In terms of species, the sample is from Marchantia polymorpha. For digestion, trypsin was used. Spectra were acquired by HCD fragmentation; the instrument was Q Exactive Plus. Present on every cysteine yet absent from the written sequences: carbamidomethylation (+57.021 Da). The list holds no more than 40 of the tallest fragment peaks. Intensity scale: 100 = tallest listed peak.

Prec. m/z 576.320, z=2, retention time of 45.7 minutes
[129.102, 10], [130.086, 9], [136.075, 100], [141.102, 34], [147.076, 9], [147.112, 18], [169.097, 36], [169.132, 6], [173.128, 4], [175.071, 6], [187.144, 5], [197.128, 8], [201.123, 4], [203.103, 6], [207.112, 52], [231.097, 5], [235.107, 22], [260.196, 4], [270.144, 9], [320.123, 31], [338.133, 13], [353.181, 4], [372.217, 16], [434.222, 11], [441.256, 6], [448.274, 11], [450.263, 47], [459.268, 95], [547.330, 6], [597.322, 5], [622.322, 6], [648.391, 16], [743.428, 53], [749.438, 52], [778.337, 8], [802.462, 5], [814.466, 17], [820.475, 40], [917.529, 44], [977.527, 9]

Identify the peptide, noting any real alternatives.
YAPATTVSTLK
Certainty: 0.99
Alternative assignments: none close

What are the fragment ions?
147.112 = y1+, 260.196 = y2+, 448.274 = y4+, 648.391 = y6+, 749.438 = y7+, 820.475 = y8+, 917.529 = y9+, 459.268 = y9++, 235.107 = b2+, 129.102 = y1-H2O+, 130.086 = y1-NH3+, 802.462 = y8-H2O+, 450.263 = y9-H2O++, 207.112 = a2+, 141.102 = internal-AP-CO, 169.097 = internal-AP, 173.128 = internal-TV-CO, 201.123 = internal-TV, 203.103 = internal-TT, 270.144 = internal-PAT, 136.075 = immonium Y

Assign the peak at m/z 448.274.
What appears at m/z 448.274 is y4+, namely the last 4 residues (STLK), charge 1+.

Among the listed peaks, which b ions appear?
b2.

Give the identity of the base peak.
m/z 136.075 represents immonium Y, namely the immonium ion of tyrosine.